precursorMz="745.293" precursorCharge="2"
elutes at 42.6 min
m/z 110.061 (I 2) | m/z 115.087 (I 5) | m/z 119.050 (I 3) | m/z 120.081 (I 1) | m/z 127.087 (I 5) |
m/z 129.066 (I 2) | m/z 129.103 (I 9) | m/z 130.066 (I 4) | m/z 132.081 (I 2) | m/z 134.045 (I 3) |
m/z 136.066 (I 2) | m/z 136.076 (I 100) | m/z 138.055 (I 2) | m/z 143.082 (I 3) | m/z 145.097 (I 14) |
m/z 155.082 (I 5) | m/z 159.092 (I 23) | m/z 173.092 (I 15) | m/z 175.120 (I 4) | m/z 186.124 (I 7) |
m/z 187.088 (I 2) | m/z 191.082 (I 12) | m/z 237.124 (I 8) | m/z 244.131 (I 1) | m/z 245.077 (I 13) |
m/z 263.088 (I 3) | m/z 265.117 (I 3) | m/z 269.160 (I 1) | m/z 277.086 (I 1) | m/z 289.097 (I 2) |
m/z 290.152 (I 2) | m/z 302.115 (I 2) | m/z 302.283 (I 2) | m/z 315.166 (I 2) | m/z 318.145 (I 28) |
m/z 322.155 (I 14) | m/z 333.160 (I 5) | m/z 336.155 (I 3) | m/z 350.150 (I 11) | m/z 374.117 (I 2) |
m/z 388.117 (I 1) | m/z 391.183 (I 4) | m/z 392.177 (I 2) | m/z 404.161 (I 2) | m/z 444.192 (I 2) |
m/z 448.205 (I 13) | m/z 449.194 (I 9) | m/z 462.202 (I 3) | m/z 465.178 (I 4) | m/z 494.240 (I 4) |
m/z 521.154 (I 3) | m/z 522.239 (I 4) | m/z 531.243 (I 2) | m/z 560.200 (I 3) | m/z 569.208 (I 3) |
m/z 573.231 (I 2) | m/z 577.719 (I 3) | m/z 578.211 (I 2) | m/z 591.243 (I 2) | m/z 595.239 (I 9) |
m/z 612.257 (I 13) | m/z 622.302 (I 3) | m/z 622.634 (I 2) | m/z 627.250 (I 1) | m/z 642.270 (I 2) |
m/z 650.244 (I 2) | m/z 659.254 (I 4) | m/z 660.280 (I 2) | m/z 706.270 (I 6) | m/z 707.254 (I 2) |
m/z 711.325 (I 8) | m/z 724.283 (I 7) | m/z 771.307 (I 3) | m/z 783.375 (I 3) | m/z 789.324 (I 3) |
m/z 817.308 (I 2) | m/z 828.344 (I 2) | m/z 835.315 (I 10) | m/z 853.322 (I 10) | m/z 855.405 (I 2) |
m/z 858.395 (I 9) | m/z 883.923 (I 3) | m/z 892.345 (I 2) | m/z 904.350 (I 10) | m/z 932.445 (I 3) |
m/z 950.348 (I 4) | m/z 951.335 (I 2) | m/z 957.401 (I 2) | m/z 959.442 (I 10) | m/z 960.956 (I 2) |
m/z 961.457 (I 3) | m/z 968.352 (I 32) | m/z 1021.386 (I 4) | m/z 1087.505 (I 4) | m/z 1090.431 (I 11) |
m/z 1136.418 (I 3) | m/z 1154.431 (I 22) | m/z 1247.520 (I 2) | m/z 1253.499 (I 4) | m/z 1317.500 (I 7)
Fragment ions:
ion	m/z
y1	134.05
y2	263.09
y3	391.18
y4	448.21
y5	595.24
y6	724.28
y7	853.32
y8	968.35
y9	1154.43
y9++	577.72
y10	1317.50
y10++	659.25
b2	173.09
b3	336.16
b4	522.24
y2-H2O	245.08
y5-CH4SO	531.24
y5-NH3	578.21
y6-CH4SO	660.28
y6-H2O	706.27
y6-NH3	707.25
y7-CH4SO	789.32
y7-H2O	835.32
y8-CH4SO	904.35
y8-H2O	950.35
y8-NH3	951.34
y9-CH4SO	1090.43
y9-H2O	1136.42
y9-NH3++	569.21
y10-CH4SO	1253.50
y10-CH4SO++	627.25
y10-H2O++	650.24
b2-H2O	155.08
b3-H2O	318.15
a2	145.10
a4	494.24
int. GK	186.12
int. TY-CO	237.12
int. TY	265.12
int. EM[Oxidation]	277.09
int. WD	302.12
int. GKE	315.17
int. YW-CO	322.16
int. M[Oxidation]GK	333.16
int. YW	350.15
int. DEE	374.12
int. EM[Oxidation]GK	462.20
int. YWD	465.18
int. DEEM[Oxidation]	521.15
int. WDEE	560.20
imm Y	136.08
imm W	159.09
Putative peptide: ATYWDEEM[Oxidation]GKED, probability 99%
Modifications: oxidation on M8 | Theoretical neutral mass: 1488.5715 Da | Backbone bonds with an ion: 10 of 11 | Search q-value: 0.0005 | Protein: ferredoxin--NADP(+) reductase (Esi_0112_0005, D8LCX8) | Organism: Ectocarpus siliculosus | Precursor neutral mass: 1488.571 Da

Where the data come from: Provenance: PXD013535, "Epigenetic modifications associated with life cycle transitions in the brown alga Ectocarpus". Sampled organism(s): Ectocarpus siliculosus. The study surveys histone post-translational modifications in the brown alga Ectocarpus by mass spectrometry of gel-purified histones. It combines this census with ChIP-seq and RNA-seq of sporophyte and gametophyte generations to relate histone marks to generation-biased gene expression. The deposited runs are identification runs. Conditions of this sample: strain: Ec32; material: histones from isolated nuclei; extract: acid-extracted histones, SDS-PAGE gel band, protease digest. Enzyme: trypsin. Instrument = Q Exactive HF-X; fragmentation = HCD.